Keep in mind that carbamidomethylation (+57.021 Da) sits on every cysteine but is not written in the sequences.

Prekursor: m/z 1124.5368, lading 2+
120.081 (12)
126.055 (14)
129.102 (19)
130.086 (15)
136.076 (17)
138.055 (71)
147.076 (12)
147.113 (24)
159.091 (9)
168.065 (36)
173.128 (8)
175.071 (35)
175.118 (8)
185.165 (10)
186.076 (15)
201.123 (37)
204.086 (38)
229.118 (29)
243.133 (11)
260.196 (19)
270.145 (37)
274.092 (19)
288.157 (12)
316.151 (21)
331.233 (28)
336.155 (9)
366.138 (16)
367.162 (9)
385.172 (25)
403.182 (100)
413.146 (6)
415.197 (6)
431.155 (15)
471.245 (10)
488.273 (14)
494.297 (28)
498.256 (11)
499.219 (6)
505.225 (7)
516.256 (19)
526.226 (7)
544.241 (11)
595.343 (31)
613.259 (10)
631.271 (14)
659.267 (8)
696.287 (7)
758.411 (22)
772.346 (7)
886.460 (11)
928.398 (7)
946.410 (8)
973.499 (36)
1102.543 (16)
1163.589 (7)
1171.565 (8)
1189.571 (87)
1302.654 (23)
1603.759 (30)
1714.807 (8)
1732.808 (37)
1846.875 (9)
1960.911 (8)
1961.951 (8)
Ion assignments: y1 +K at 147.113 | y2 +L at 260.196 | y3 +A at 331.233 | y4 +Y at 494.297 | y5 +T at 595.343 | y6 +Y at 758.411 | y7 +Q at 886.460 | y8 +S at 973.499 | y9 +E at 1102.543 | y10 +S at 1189.571 | y11 +I at 1302.654 | y14 +N[-17.0265]GF at 1603.759 | y15 +E at 1732.808 | y17 +DI at 1960.911 | b2 +SS at 175.071 | b3 +I at 288.157 | b4 +D at 403.182 | b9 at 946.410 | y1-18 at 129.102 | y1-17 at 130.086 | y10-18 at 1171.565 | y15-18 at 1714.807 | b3-18 at 270.145 | b4-18 at 385.172 | b5-18 at 498.256 | b9-18 at 928.398 | a2 at 147.076 | internal SI-28 at 173.128 | internal SI at 201.123 | internal ID at 229.118 | internal IE at 243.133 | internal SID at 316.151 | internal TYA at 336.155 | internal N[-17.0265]GFI at 415.197 | internal EN[-17.0265]GF at 431.155 | internal IDIE at 471.245 | internal YTYA at 499.219 | F immonium at 120.081 | Y immonium at 136.076
Plausible peptides:
#1 SSIDIEN[-17.0265]GFISESQYTYALK - moderate
Measured neutral mass: 2247.059 Da

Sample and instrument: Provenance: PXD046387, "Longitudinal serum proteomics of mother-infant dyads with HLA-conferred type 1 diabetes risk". Organism: Homo sapiens. The sample: material: serum; clinical group: HLA-conferred type 1 diabetes risk; time: time of delivery. Digest: trypsin. Instrument: Q Exactive HF (fragmentation by HCD).